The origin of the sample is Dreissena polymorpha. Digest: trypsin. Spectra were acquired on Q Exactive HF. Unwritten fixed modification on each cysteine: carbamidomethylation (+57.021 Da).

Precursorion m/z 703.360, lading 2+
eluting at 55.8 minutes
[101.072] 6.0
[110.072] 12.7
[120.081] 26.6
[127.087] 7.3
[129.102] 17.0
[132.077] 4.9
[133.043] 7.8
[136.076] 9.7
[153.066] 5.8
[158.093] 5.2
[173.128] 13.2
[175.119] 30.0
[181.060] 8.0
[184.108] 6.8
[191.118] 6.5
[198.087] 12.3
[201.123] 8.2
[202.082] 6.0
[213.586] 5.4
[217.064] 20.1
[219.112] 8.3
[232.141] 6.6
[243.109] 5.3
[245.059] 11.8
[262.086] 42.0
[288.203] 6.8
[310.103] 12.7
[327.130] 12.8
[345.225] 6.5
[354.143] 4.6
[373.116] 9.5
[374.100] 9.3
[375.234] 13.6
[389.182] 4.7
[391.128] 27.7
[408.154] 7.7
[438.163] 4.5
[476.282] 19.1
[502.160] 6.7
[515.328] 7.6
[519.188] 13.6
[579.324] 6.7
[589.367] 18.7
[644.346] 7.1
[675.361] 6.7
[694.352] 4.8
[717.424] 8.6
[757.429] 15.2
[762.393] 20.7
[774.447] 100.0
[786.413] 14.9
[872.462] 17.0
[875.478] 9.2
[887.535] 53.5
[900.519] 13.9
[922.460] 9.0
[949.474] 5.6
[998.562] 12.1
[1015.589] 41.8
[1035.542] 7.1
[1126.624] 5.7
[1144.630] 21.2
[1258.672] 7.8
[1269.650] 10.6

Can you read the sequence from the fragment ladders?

Neutral mass 1404.705 Da (precursor m/z 703.360, 2+).

y ladder (C-terminus first), start = water + proton (19.018):
y1 175.119: +156.101 = R
y2 288.203: +113.084 = L/I
y3 375.234: +87.031 = S
y4 476.282: +101.048 = T
y5 589.367: +113.085 = L/I
y6 717.424: +128.057 = Q
y7 774.447: +57.023 = G
y8 887.535: +113.088 = L/I
y9 1015.589: +128.054 = Q
y10 1144.630: +129.041 = E
y11 1258.672: +114.042 = N
Remainder from the last y ion to MH+: 147.04 = M(+15.99)

From a start of one proton (1.007), the b ions read from the N-terminal end:
b2 262.086: +261.079 = a gap that fits C(+57.02) + T, or M(+15.99) + N (order open)
b3 391.128: +129.042 = E
b4 519.188: +128.060 = Q

Match: M(ox)NEQLGQLTSLR, calculated mass 1404.703 Da. The mass differences alone cannot distinguish L from I.

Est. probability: 99%
Fragment ions: 774.447 y7 | 887.535 y8 | 262.086 b2 | 1015.589 y9 | 175.119 y1 | 391.128 b3 | 1144.630 y10 | 476.282 y4 | 589.367 y5 | 519.188 b4 | 375.234 y3 | 173.128 internal SL-CO | 327.130 b3-CH4SO | 198.087 b2-CH4SO | 998.562 y9-NH3 | 245.059 b2-NH3 | 373.116 b3-H2O | 374.100 b3-NH3 | 717.424 y6 | 201.123 internal SL | 1258.672 y11 | 288.203 y2 | 502.160 b4-NH3 | 101.072 imm. Q | 1126.624 y10-H2O | 158.093 y1-NH3 | 694.352 parent-H2O^2